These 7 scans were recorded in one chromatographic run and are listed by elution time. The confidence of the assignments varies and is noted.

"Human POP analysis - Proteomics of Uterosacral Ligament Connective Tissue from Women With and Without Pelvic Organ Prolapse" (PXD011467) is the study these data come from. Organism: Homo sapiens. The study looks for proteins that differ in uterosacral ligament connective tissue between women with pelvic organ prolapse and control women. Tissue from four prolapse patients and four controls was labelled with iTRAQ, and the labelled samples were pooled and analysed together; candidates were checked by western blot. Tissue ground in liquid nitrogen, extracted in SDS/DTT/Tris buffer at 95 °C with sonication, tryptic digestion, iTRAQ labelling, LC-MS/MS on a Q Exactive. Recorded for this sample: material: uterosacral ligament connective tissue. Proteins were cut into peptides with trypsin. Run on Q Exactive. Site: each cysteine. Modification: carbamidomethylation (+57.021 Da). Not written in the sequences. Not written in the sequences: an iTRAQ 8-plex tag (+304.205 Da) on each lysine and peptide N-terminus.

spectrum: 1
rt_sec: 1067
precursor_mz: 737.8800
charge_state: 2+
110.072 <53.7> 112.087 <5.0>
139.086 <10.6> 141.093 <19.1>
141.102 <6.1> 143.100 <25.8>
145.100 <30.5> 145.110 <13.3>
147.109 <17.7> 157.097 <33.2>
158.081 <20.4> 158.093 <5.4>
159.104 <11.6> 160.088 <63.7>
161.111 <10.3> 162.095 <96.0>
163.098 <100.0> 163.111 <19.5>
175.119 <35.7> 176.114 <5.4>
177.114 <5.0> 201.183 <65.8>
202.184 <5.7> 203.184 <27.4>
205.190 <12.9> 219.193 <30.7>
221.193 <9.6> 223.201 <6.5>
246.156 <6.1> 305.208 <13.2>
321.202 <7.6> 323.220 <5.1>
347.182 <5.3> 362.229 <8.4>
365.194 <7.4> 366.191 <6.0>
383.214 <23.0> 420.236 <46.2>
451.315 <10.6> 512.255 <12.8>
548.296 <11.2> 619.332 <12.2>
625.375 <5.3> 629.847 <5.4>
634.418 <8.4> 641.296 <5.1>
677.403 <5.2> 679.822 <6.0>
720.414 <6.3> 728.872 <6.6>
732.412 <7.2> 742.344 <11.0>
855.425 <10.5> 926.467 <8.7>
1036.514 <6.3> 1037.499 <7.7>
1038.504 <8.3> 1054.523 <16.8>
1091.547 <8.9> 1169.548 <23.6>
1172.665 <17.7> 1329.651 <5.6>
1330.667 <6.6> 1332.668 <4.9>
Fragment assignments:
  175.119 y1 +R
  246.156 y2 +A
  383.214 y3 +H
  512.255 y4 +E
  641.296 y5 +E
  742.344 y6 +T
  855.425 y7 +L
  926.467 y8 +A
  1054.523 y9 +Q
  420.236 b1 +D
  548.296 b2 +Q
  619.332 b3 +A
  732.412 b4 +L
  1091.547 b7 +TEE
  158.093 y1-17
  366.191 y3-17
  1036.514 y9-18
  1037.499 y9-17
  728.872 precursor-17^2
  110.072 imm H
  112.087 imm R-17
  1038.504 y9-17 iso1
Interpretation: DQALTEEHAR selected as M+1
Posterior probability: 99%
Monoisotopic mass: 1472.7526 Da | Matched intensity: 28% | Cleavages seen: 9 of 9 | Stretches of unproven order: none

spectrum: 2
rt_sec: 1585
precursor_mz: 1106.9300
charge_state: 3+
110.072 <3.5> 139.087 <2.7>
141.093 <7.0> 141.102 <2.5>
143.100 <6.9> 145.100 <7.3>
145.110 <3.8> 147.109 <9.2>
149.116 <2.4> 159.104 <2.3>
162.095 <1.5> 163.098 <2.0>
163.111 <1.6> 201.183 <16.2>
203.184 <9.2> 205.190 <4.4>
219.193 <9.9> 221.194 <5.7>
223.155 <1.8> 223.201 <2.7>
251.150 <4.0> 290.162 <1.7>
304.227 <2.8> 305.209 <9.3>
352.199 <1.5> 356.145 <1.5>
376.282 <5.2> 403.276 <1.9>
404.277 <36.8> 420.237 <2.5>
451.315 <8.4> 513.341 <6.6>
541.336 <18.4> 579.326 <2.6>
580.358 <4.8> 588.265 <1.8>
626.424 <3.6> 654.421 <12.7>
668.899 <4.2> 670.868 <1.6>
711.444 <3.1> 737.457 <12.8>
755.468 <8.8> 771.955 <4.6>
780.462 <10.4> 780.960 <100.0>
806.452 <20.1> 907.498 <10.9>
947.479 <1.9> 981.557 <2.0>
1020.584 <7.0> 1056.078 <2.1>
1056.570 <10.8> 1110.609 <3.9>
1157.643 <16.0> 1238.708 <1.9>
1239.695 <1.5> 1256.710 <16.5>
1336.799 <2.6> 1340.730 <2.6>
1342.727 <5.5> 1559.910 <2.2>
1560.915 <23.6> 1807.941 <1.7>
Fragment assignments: no assignments
Interpretation: no reliable match

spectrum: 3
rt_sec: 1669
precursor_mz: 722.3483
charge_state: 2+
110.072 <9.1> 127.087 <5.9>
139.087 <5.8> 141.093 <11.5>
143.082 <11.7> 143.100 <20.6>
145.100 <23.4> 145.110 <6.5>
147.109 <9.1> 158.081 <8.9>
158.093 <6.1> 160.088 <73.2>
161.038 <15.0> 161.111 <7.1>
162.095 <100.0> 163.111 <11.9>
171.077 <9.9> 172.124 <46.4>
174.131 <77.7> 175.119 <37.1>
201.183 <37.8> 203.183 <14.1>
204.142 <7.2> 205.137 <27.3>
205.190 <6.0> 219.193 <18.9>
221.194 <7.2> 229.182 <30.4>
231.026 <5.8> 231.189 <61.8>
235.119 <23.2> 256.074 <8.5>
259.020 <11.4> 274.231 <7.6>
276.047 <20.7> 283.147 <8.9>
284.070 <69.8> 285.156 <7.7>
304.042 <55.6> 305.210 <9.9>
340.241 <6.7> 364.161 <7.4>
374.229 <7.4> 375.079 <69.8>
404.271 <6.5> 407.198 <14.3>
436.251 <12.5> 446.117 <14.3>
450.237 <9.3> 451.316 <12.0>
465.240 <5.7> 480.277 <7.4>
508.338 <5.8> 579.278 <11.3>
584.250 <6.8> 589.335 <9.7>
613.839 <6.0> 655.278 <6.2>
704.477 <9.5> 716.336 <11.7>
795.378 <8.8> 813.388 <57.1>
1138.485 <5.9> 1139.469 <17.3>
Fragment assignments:
  175.119 y1 +R
  589.335 y5
  465.240 b1 +C
  158.093 y1-17
Interpretation: CCTESLVN(deam)R
Posterior probability: 30%

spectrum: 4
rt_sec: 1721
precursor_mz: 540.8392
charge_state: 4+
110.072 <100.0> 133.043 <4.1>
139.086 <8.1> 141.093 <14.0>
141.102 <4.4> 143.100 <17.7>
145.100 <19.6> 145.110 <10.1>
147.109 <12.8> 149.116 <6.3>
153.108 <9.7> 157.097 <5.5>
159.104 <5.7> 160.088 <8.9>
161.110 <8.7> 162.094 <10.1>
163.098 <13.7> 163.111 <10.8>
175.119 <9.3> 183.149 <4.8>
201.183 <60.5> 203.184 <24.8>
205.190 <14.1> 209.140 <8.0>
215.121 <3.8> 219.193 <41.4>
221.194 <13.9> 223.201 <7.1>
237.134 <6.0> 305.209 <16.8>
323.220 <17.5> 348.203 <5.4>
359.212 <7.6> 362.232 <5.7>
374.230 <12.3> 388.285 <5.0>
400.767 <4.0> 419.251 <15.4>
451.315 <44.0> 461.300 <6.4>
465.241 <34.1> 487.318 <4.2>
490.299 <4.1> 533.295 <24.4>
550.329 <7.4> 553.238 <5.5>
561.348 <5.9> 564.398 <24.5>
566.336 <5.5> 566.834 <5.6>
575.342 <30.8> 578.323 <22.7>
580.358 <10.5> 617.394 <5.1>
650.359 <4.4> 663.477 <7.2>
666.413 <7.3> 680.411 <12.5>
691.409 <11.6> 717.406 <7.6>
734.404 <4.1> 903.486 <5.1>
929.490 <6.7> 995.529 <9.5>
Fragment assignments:
  451.315 y1 +K
  564.398 y2 +I
  400.767 y4^2 +HV
  305.209 y5^3 +L
  419.251 b1 +N
  533.295 b2 +N
  575.342 b5^2 +PSK
  680.411 b7^2 +PL
  566.336 b5-18^2
  566.834 b5-17^2
  348.203 int(PLH)
  110.072 imm H
Interpretation: NNPSKPLHVIK selected as M+1
Posterior probability: 99%
Monoisotopic mass: 2158.3354 Da | Matched intensity: 33% | Cleavages seen: 7 of 10 | Stretches of unproven order: P3-K5, H8-V9

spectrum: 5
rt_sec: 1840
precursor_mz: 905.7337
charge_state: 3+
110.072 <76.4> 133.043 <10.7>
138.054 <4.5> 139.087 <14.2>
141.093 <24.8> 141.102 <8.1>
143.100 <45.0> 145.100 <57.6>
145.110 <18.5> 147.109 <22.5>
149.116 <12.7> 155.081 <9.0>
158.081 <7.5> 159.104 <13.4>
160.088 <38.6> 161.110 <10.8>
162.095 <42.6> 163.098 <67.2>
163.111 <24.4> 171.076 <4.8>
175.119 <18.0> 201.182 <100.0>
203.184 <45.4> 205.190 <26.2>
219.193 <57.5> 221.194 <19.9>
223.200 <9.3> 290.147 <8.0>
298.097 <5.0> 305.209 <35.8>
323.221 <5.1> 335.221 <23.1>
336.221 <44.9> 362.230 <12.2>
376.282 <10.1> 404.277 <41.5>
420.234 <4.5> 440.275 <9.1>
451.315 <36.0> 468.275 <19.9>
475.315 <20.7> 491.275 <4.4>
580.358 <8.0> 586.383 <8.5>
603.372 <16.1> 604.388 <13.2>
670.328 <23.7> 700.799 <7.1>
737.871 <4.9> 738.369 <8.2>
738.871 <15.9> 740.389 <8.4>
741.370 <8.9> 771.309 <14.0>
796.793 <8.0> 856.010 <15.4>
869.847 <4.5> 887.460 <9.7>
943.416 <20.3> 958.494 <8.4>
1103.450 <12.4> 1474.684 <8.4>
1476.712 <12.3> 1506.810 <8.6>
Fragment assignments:
  451.315 y1 +K
  580.358 y2 +E
  740.389 y3 +C
  887.460 y4 +F
  958.494 y5 +A
  1474.684 y10
  468.275 b1 +Y
  670.328 b3 +SD
  741.370 b4 +A
  943.416 b6 +SD
  1103.450 b7 +C
  771.309 b11^2
  869.847 b13-18^2
  440.275 a1
  110.072 imm H
  133.043 imm C(cam)
  305.209 tag ion
Interpretation: YSDASDCHGEDSQAFCEK selected as M+1
Posterior probability: 99%
Monoisotopic mass: 2713.1846 Da | Matched intensity: 24% | Cleavages seen: 12 of 17 | Stretches of unproven order: S2-D3, S5-D6, G9-D11, S12-Q13

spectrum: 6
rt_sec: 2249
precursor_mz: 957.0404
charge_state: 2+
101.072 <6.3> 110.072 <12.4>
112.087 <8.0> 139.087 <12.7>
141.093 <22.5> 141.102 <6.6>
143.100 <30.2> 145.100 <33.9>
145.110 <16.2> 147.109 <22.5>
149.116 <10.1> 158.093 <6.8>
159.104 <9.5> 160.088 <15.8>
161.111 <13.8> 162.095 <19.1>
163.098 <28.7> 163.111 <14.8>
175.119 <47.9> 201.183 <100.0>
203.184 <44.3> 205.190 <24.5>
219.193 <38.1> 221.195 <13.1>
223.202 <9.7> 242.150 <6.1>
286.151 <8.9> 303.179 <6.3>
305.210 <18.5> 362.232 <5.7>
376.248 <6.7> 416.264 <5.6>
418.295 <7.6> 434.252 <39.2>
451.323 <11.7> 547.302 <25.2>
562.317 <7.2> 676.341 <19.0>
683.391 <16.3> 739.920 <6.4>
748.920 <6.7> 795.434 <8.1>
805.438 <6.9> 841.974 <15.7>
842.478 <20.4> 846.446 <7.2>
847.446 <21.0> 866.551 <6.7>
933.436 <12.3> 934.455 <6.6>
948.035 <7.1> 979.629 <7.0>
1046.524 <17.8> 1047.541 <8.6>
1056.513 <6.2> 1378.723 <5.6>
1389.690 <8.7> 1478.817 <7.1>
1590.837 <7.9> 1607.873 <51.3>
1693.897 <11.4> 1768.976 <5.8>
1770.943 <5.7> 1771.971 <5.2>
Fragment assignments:
  175.119 y1 +R
  303.179 y2 +Q
  416.264 y3 +L
  547.302 y4 +M
  676.341 y5 +E
  933.436 y7 +QE
  1046.524 y8 +L
  1478.817 y9 +K
  739.920 y9^2
  434.252 b1 +E
  866.551 b2 +K
  979.629 b3 +L
  683.391 b6^2 +QEE
  748.920 b7^2 +M
  805.438 b8^2 +L
  158.093 y1-17
  286.151 y2-17
  948.035 precursor-17^2
  101.072 imm Q
  112.087 imm R-17
  305.210 tag ion
Interpretation: EKLQEEMLQR selected as M+1
Posterior probability: 99%
Monoisotopic mass: 1911.0709 Da | Matched intensity: 28% | Cleavages seen: 8 of 9 | Stretches of unproven order: Q4-E5

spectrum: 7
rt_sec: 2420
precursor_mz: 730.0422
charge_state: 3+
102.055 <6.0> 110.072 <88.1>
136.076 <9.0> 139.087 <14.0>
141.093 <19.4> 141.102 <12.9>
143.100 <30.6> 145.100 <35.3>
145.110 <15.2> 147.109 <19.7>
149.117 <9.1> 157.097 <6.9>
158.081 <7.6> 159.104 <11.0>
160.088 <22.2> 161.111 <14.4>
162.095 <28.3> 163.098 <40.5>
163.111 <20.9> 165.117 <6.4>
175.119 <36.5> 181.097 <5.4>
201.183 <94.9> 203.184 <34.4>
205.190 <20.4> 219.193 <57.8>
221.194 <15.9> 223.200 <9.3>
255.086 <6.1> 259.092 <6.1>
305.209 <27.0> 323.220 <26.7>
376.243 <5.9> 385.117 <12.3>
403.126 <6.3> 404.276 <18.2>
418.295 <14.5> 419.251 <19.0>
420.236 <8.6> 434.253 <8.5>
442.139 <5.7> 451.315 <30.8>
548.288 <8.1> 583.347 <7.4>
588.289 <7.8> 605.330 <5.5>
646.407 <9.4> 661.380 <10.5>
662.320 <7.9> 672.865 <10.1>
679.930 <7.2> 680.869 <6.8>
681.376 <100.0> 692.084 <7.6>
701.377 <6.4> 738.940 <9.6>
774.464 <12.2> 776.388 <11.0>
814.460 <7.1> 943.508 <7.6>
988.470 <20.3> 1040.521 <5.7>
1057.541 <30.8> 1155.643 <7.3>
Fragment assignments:
  175.119 y1 +R
  776.388 y7
  988.470 y9 +PD
  404.276 b1 +V
  646.407 b3 +LE
  102.055 imm E
  110.072 imm H
Interpretation: VLELSESHPDSGEQTVR selected as M+1
Posterior probability: 30%